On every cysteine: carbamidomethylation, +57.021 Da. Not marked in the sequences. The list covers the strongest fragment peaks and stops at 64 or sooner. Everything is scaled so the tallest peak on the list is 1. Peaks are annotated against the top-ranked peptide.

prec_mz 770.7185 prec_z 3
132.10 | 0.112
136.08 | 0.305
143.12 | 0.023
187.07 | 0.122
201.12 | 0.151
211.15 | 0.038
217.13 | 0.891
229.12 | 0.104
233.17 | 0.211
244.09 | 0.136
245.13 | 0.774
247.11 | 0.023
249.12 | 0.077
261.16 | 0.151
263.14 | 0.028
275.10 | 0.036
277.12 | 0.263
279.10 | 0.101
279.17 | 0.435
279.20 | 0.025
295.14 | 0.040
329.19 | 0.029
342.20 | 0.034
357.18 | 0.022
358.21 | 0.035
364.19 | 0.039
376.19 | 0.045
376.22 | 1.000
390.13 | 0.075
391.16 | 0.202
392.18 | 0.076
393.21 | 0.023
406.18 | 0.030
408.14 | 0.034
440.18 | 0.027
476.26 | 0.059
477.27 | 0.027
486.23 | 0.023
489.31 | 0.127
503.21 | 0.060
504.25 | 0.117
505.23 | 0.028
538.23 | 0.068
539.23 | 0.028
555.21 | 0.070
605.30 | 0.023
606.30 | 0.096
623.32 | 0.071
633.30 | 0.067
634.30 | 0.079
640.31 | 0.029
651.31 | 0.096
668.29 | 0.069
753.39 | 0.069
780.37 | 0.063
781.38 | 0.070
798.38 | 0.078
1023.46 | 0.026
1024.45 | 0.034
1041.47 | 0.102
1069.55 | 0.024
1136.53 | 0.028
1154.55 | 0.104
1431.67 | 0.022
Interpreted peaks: y1 +L at 132.10, y2 +F at 279.17, y3 +P at 376.22, y4 +L at 489.31, b2 +LF at 261.16, b3 +D at 376.19, b4 +Q at 504.25, b5 +F at 651.31, b6 +F at 798.38, b9 +GEG at 1041.47, b10 +L at 1154.55, y3-H2O at 358.21, b4-H2O at 486.23, b5-H2O at 633.30, b6-H2O at 780.37, b9-H2O at 1023.46, b9-NH3 at 1024.45, b10-H2O at 1136.53, a2 at 233.17, a5 at 623.32, internal GE at 187.07, internal DL-CO at 201.12, internal LP at 211.15, internal PF-CO at 217.13, internal DL at 229.12, internal DQ at 244.09, internal PF at 245.13, internal FE-CO at 249.12, internal FE at 277.12, internal YD at 279.10, internal FF at 295.14, internal DLL at 342.20, internal GEGL at 357.18, internal EYD-H2O at 390.13, internal FDQ at 391.16, internal YDL at 392.18, internal EYD at 408.14, internal FEY at 440.18, internal FDQF at 538.23, internal FEYD at 555.21, Y immonium at 136.08
Putative peptide: LFDQFFGEGLFEYDLLPFL 0.99
Chemical formula: C116H156N20O30
Calculated mass: 2309.1296 Da
Bonds covered: 11 of 18
From protein: Alpha-crystallin A chain (CRYAA, P02489)
Location: 22-40
Taxon: Homo sapiens
Measured neutral mass: 2309.134 Da
Peptide ends: one end was not made by the enzyme
Order not shown by the fragments: L1-F2, G7-G9, F11-L15

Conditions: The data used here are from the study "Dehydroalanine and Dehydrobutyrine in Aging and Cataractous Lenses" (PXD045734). The material is from Homo sapiens. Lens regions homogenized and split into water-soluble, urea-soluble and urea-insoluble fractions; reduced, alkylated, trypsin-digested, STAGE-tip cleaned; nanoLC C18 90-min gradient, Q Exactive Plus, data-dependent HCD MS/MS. Conditions of this sample: material: lens fiber cells; extract: urea-insoluble fraction; lens region: outer nucleus. The digestion used trypsin. Peptides were fragmented with HCD.